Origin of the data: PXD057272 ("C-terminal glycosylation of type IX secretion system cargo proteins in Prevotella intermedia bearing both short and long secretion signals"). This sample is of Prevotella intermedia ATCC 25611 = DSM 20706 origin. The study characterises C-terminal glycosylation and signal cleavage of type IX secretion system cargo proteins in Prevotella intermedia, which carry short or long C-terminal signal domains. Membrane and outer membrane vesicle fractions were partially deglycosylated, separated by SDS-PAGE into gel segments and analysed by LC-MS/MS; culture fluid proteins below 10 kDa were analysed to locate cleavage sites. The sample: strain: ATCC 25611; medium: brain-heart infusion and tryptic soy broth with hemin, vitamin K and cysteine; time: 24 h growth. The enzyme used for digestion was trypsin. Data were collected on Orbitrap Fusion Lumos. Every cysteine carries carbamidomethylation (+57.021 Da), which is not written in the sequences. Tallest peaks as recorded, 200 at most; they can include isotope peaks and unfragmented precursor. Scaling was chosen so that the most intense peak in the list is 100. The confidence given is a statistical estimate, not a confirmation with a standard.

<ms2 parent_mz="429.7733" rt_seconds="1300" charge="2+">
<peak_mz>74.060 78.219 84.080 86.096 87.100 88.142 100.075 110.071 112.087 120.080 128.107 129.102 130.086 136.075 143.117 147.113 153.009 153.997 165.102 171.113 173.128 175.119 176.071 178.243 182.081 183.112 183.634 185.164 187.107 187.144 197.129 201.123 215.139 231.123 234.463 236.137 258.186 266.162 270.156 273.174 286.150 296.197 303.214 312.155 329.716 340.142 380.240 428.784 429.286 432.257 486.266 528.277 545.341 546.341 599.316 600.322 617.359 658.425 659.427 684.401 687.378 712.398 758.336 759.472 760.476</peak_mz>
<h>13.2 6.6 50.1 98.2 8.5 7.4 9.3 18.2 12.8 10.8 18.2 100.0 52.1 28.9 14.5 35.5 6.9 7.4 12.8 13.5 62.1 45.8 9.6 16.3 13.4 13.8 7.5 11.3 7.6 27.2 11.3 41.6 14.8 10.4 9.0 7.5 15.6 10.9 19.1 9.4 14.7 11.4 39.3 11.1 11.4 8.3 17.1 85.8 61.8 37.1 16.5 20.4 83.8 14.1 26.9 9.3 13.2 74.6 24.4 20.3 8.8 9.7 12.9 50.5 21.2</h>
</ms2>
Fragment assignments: 74.06 immonium T, 84.08 immonium K-NH3, 86.10 immonium L/I, 87.10 immonium L/I 13C, 112.09 immonium R-NH3, 173.13 a2, 175.12 y1, 183.11 b2-H2O, 187.14 internal-TI-CO, 197.13 internal-TI-H2O, 201.12 b2, 215.14 internal-TI, 273.17 y4++, 296.20 b3-H2O, 303.21 y2, 329.72 y5++, 380.24 y6++, 432.26 y3, 545.34 y4, 546.34 y4 13C, 658.43 y5, 659.43 y5 13C, 759.47 y6, 760.48 y6 13C
Peptide matches:
  VTIIEKR (99%)
Chemical formula: C38H71N11O11
Theoretical neutral mass: 857.5335 Da
Mass error: -1.6 ppm
Bond coverage: 6 of 6
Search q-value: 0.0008
Residues whose order the peaks leave open: none